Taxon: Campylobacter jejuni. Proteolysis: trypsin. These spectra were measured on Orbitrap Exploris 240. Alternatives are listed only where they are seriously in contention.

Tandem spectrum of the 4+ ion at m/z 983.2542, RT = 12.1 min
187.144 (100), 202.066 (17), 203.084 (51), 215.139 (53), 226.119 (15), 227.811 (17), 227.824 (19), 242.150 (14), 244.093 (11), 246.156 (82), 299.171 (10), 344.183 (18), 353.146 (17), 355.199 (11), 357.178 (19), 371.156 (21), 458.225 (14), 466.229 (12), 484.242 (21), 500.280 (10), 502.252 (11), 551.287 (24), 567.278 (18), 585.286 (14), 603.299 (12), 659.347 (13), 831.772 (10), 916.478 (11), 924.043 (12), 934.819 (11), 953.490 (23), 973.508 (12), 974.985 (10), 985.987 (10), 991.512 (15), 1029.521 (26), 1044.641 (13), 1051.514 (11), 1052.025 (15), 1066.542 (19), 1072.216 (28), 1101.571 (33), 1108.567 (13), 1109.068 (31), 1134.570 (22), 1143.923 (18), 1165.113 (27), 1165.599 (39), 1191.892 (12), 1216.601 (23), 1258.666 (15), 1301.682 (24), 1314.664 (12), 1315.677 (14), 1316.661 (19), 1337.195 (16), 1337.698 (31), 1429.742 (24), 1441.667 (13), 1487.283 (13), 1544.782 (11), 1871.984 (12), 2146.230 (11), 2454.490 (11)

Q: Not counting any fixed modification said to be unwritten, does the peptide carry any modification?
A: Yes. Modification list: deamidation on N27.

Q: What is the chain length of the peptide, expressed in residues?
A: 38 residues long.

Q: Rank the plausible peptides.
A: TLESATIQDLGQASSVIIDKDNTTIVN(deam)GAGEKANIDAR - confident

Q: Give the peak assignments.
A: [(187.144, "a2+"), (246.156, "y2+"), (215.139, "b2+"), (1101.571, "y11+"), (1109.068, "y21++ isotope"), (1337.698, "y26++ isotope"), (1072.216, "y31+++"), (1165.113, "y22++"), (1029.521, "y30+++"), (551.287, "y11++"), (1429.742, "y28++"), (1301.682, "y25++"), (1216.601, "y12+"), (953.490, "y28+++"), (484.242, "b5-H2O+"), (357.178, "IQD internal"), (344.183, "b3+"), (1337.195, "y26++"), (1052.025, "y20++"), (458.225, "TIQD internal"), (1315.677, "y13+"), (585.286, "b6-H2O+"), (242.150, "IQ internal"), (659.347, "y6+"), (1108.567, "y21++"), (603.299, "b6+"), (973.508, "y9+"), (244.093, "QD internal"), (916.478, "y8+"), (502.252, "b5+"), (985.987, "y19-NH3++"), (299.171, "LGQ internal")]